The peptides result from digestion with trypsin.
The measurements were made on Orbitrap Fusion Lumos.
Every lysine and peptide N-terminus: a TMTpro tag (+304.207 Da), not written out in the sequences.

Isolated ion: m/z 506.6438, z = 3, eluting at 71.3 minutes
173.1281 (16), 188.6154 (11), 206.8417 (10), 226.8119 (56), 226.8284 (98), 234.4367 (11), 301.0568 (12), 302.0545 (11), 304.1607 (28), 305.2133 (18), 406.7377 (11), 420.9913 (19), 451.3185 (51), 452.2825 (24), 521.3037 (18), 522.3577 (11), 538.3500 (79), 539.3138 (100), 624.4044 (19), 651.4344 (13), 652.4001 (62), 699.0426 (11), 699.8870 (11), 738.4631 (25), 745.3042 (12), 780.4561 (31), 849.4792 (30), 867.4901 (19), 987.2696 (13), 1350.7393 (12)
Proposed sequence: FSIQSISK [99%]
Modified residues: only the fixed ones
Formula: C57[13C]14H118N12[15N]4O19
Calculated monoisotopic mass: 1516.9110 Da
Matched intensity: 58%
Backbone bonds with an ion: 7 of 7
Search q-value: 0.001
Measured neutral mass: 1516.910 Da
Order not shown by the fragments: none
Identified fragments:
* 539.3138 = b2
* 538.3500 = y2
* 652.4001 = b3
* 451.3185 = y1
* 780.4561 = b4
* 849.4792 = b5-H2O
* 738.4631 = y4
* 452.2825 = b1
* 624.4044 = a3
* 867.4901 = b5
* 305.2133 = cleaved tag
* 521.3037 = b2-H2O
* 651.4344 = y3